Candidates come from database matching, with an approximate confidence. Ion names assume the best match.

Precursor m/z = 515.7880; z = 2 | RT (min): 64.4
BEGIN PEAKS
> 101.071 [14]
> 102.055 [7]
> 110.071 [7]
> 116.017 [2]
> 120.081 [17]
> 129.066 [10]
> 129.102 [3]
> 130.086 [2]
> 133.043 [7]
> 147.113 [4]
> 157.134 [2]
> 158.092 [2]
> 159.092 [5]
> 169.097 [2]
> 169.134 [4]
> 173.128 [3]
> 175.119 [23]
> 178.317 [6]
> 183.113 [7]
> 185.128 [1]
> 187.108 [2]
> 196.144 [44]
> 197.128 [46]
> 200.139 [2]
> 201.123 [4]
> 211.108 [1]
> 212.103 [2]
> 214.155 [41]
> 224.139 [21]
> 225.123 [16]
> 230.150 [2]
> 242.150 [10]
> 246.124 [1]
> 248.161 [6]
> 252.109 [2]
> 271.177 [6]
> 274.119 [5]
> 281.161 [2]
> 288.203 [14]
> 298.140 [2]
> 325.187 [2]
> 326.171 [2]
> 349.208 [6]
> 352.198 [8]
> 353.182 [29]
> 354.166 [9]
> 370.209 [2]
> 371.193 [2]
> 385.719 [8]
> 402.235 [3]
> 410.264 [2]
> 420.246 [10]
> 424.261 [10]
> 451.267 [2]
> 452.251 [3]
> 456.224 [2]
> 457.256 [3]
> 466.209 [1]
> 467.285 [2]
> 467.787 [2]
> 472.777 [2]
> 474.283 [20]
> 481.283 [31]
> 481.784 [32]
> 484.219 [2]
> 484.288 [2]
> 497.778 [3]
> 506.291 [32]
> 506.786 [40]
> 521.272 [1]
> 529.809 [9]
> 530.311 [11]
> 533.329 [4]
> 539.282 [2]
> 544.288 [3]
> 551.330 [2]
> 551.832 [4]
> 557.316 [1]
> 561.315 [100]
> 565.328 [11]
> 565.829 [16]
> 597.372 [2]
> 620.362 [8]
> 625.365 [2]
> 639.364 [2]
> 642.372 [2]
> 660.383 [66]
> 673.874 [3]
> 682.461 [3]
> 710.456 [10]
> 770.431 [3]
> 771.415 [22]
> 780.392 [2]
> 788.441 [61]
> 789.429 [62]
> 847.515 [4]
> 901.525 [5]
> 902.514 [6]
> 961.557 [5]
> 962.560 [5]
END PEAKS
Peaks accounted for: 175.119 is y1 +R, 288.203 is y2 +L, 474.283 is y3 +W, 561.315 is y4 +S, 281.161 is y4^2, 660.383 is y5 +V, 789.429 is y6 +Q(deam), 902.514 is y7 +I, 242.150 is b2 +QI, 371.193 is b3 +Q(deam), 158.092 is y1-NH3, 271.177 is y2-NH3, 457.256 is y3-NH3, 544.288 is y4-NH3, 642.372 is y5-H2O, 771.415 is y6-H2O, 224.139 is b2-H2O, 225.123 is b2-NH3, 353.182 is b3-H2O, 354.166 is b3-NH3, 452.251 is b4-H2O, 539.282 is b5-H2O, 101.071 is a1, 214.155 is a2, 506.786 is parent-H2O^2, 169.097 is VS-H2O internal, 187.108 is VS internal, 246.124 is SW-CO internal, 274.119 is SW internal, 159.092 is imm(W)
Peptide call: QIQ(deam)VSWLR
ID confidence: possible, 45%
Close rivals: Q(deam)IQVSWLR (possible, 40%); QIQVSWLR picked at isotope +1 (unlikely, 10%)
Taxon: Homo sapiens | Measured neutral mass: 1029.561 Da

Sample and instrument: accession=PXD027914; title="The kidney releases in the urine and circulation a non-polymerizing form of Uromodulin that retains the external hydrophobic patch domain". The sample was sourced from Homo sapiens. Experimental condition: method: Orbitrap Fusion Lumos, trypsin digest, EThcD. Enzyme used for proteolysis: trypsin. Spectra were acquired by HCD fragmentation.